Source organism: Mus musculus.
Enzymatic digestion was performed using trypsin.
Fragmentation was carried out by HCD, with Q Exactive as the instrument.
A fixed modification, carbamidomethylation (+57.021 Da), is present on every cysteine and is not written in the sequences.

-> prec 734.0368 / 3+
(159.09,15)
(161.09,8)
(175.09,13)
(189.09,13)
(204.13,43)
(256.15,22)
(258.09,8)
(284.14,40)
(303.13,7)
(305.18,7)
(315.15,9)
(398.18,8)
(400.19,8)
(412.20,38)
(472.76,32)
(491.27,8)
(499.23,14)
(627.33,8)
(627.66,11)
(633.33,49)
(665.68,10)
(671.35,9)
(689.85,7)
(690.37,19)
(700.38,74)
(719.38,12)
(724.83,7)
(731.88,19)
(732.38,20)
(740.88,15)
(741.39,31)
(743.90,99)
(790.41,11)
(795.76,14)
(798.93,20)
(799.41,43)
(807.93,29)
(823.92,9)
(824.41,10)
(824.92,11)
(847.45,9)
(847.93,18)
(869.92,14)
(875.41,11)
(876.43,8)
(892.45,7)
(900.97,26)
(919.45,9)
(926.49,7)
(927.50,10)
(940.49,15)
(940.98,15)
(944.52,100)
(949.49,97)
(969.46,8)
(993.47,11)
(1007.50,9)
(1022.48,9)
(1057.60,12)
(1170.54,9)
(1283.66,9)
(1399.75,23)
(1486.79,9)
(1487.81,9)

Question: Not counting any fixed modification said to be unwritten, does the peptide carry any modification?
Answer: Negative.

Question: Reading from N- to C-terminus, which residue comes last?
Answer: That is lysine (K).

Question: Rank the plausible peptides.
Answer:
* TSNPWQSPSGTLPALRTSDGK	firm

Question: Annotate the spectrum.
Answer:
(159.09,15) immonium W
(161.09,8) a2
(175.09,13) unassigned
(189.09,13) b2
(204.13,43) y2
(256.15,22) int. PW-CO
(258.09,8) unassigned
(284.14,40) int. PW
(303.13,7) b3
(305.18,7) unassigned
(315.15,9) int. WQ
(398.18,8) int. NPW
(400.19,8) b4
(412.20,38) int. PWQ
(472.76,32) y9 2+
(491.27,8) unassigned
(499.23,14) int. PWQS
(627.33,8) unassigned
(627.66,11) unassigned
(633.33,49) y18 3+
(665.68,10) unassigned
(671.35,9) y19 3+
(689.85,7) unassigned
(690.37,19) unassigned
(700.38,74) y14 2+
(719.38,12) unassigned
(724.83,7) unassigned
(731.88,19) unassigned
(732.38,20) unassigned
(740.88,15) unassigned
(741.39,31) unassigned
(743.90,99) y15 2+
(790.41,11) unassigned
(795.76,14) unassigned
(798.93,20) y16-H2O 2+
(799.41,43) y16-NH3 2+
(807.93,29) y16 2+
(823.92,9) unassigned
(824.41,10) unassigned
(824.92,11) unassigned
(847.45,9) unassigned
(847.93,18) unassigned
(869.92,14) unassigned
(875.41,11) unassigned
(876.43,8) unassigned
(892.45,7) y17-NH3 2+
(900.97,26) y17 2+
(919.45,9) unassigned
(926.49,7) unassigned
(927.50,10) y9-NH3
(940.49,15) y18-H2O 2+
(940.98,15) y18-NH3 2+
(944.52,100) y9
(949.49,97) y18 2+
(969.46,8) unassigned
(993.47,11) unassigned
(1007.50,9) unassigned
(1022.48,9) unassigned
(1057.60,12) y10
(1170.54,9) unassigned
(1283.66,9) unassigned
(1399.75,23) y14
(1486.79,9) y15
(1487.81,9) unassigned